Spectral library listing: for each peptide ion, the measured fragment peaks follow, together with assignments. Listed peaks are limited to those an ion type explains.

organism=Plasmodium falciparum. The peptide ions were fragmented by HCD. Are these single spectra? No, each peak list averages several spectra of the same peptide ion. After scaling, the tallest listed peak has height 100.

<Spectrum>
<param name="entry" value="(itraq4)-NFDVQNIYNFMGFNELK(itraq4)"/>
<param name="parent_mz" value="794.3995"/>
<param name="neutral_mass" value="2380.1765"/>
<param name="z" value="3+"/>
<masses>1243.626 1129.582 982.517 975.501 862.417 851.476 834.427 748.373 647.384 620.315 533.342 521.247 515.330 425.179 404.299 291.215 278.113 262.118 244.093 234.123 228.134 226.082 200.139 145.108 136.076</masses>
<heights>5 5 13 22 65 32 8 39 16 44 12 71 10 7 45 100 13 9 11 8 10 8 9 21 56</heights>
<annotation>"y9+" "y8+" "y7+" "b7+" "b6+" "y6+" "a6+" "b5+" "y4+" "b4+" "y3+" "b3+" "y3-H2O+" "int(YNF)" "y2+" "y1+" "int(YN)" "int(NF)" "int(NE)" "int(NF-CO)" "int(VQ)" "int(NE-H2O)" "int(VQ-CO)" "cleaved tag" "immonium Y"</annotation>
</Spectrum>
Est. probability: 99%

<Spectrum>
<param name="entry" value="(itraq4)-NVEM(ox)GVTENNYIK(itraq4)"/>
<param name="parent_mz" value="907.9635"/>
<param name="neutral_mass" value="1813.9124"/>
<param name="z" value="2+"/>
<masses>1492.780 1393.712 1264.671 1184.573 1181.630 1124.615 1025.542 1020.481 1008.515 956.482 924.493 899.455 891.437 875.966 873.427 795.451 790.390 778.426 762.393 726.393 691.322 681.408 634.301 627.324 570.304 567.364 487.265 459.269 404.300 358.221 330.226 291.216 259.152 258.145 231.157 145.109 136.076</masses>
<heights>3 5 12 3 12 3 22 3 4 4 10 4 6 23 4 13 13 5 6 11 13 11 8 13 14 17 39 9 43 27 15 100 57 4 9 36 33</heights>
<annotation>"y12-CH4SO+" "y11-CH4SO+" "y10-CH4SO+" "b10-CH4SO+" "y9+" "y8+" "y7+" "b8+" "y7-NH3+" "b8-CH4SO+" "y6+" "precursor-NH3++" "b7+" "precursor-CH4SO++" "b7-H2O+" "y5+" "b6+" "y5-NH3+" "a6+" "b6-CH4SO+" "b5+" "y4+" "b4+" "b5-CH4SO+" "b4-CH4SO+" "y3+" "b3+" "a3+" "y2+" "b2+" "a2+" "y1+" "b1+" "int(GVT)" "a1+" "cleaved tag" "immonium Y"</annotation>
</Spectrum>
Est. probability: 99%

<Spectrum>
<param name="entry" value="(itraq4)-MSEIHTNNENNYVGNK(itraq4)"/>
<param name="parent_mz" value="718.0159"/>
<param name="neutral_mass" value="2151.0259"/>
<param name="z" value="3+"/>
<masses>742.369 724.415 706.803 706.305 649.782 649.284 605.309 592.263 577.314 561.348 527.742 492.224 474.211 462.279 445.253 422.212 405.257 388.229 371.687 291.215 276.149 145.109 136.075</masses>
<heights>13 19 8 6 10 8 54 6 11 66 6 51 4 100 8 6 15 7 7 55 6 23 10</heights>
<annotation>"b5+" "y5+" "b11-NH3++ 13C" "b11-NH3++" "b10-NH3++ 13C" "b10-NH3++" "b4+" "b9-NH3++" "a4+" "y4+" "b8-NH3++" "b3+" "b3-H2O+" "y3+" "y3-NH3+" "b6++" "y2+" "y2-NH3+" "b5++" "y1+" "b1+" "cleaved tag" "immonium Y"</annotation>
</Spectrum>
Est. probability: 99%

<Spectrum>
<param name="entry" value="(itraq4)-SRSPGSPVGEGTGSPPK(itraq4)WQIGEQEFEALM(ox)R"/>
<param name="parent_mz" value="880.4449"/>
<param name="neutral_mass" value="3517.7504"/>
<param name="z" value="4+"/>
<masses>1225.551 1211.104 1179.103 1161.559 1132.074 1100.072 1098.565 1060.046 1028.047 1011.519 979.516 969.526 912.508 911.428 884.509 876.445 876.194 847.435 782.386 727.717 718.390 716.386 707.032 700.850 698.374 691.844 657.334 648.329 635.318 628.823 619.818 578.299 571.322 549.789 506.276 475.274 456.756 442.278 407.222 398.217 358.695 349.690 343.160 258.108 244.094 226.082 216.097 197.128 187.071 175.119 169.133 159.076 145.109</masses>
<heights>18 14 15 32 23 18 21 82 90 20 26 24 33 13 30 20 18 21 22 14 26 62 19 48 64 32 36 22 20 31 23 64 12 100 19 10 80 19 52 50 41 20 12 10 23 12 18 11 18 28 17 13 23</heights>
<annotation>"y10+" "y20++" "y20-CH4SO++" "y10-CH4SO+" "y18++" "y18-CH4SO++" "b10+" "y16++" "y16-CH4SO++" "y15++" "y15-CH4SO++" "b9+" "b8+" "y7+" "a8+" "precursor-NH3++++ 13C" "precursor-NH3++++" "y7-CH4SO+" "y6+" "b19+++" "y6-CH4SO+" "b6+" "y16+++" "b14++" "b6-H2O+" "b14-H2O++" "b13++" "b13-H2O++" "y5+" "b12++" "b12-H2O++" "b11++" "y5-CH4SO+" "b10++" "y4+" "b3+" "b8++" "y4-CH4SO+" "b7++" "b7-H2O++" "b6++" "b6-H2O++" "int(VGEG)" "int(EQ)" "int(GEG)" "int(GEG-H2O)" "int(GTG)" "int(PV)" "int(GE)" "y1+" "int(PV-CO)" "int(GT)" "cleaved tag"</annotation>
</Spectrum>
Est. probability: 99%

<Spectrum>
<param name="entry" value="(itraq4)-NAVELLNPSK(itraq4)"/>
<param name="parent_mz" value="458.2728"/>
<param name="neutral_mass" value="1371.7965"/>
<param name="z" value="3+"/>
<masses>671.388 643.392 589.345 572.318 558.303 530.307 475.302 429.259 401.264 378.248 360.237 330.190 302.195 291.216 259.153 238.154 231.158 228.135 212.103 185.092 167.082 157.098 145.108</masses>
<heights>21 3 6 4 100 8 58 52 21 70 7 46 7 98 20 25 2 5 2 3 2 5 40</heights>
<annotation>"b5+" "a5+" "y4+" "y4-NH3+" "b4+" "a4+" "y3+" "b3+" "a3+" "y2+" "y2-H2O+" "b2+" "a2+" "y1+" "b1+" "y3++" "a1+" "int(LN)" "int(NP)" "int(PS)" "int(PS-H2O)" "int(PS-CO)" "cleaved tag"</annotation>
</Spectrum>
Est. probability: 99%

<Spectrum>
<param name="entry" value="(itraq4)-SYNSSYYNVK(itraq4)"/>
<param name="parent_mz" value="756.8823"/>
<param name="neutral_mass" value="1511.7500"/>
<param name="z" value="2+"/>
<masses>1123.478 1004.519 917.484 830.453 828.363 748.371 747.875 683.310 667.387 665.303 578.268 509.248 504.326 487.302 481.253 390.283 291.215 274.188 232.140 204.145 145.109 136.076</masses>
<heights>6 14 11 19 17 29 19 8 40 14 16 39 57 9 9 41 100 5 6 7 31 24</heights>
<annotation>"b8+" "y7+" "y6+" "y5+" "b6-H2O+" "precursor-NH3++" "precursor-H2O++" "b5+" "y4+" "b5-H2O+" "b4-H2O+" "b3+" "y3+" "y3-NH3+" "a3+" "y2+" "y1+" "y1-NH3+" "b1+" "a1+" "cleaved tag" "immonium Y"</annotation>
</Spectrum>
Est. probability: 99%